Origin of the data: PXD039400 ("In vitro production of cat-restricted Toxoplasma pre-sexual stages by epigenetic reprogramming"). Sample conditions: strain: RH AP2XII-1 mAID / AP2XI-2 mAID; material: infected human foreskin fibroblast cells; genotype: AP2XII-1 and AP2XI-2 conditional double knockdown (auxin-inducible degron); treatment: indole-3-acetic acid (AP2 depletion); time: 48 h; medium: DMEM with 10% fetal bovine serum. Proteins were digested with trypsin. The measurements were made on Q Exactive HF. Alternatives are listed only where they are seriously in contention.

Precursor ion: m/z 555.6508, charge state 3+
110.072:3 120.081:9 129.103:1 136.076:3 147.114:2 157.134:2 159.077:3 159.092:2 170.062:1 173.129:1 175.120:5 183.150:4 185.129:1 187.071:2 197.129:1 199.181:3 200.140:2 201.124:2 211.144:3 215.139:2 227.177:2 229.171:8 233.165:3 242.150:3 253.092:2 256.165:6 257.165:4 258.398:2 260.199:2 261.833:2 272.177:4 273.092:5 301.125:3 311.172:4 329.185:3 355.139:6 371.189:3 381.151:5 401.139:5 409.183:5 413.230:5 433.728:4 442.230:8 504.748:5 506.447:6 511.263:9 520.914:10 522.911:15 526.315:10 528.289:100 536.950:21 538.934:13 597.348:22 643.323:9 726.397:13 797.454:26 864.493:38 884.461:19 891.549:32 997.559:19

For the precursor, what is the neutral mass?
In daltons, 1663.931, from (m/z − 1.00728) × 3.

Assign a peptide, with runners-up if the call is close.
DALAALLLQLDPQQR
Confidence: high

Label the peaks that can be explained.
  159.077 a(2)
  175.120 y(1)
  187.071 b(2)
  256.165 ALA internal
  371.189 b(4)
  433.728 y(7)-18^2
  442.230 b(5)
  511.263 y(4)-17
  528.289 y(4)
  643.323 y(5)
  884.461 y(7)
  997.559 y(8)

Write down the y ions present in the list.
y1, y4, y5, y7 and y8.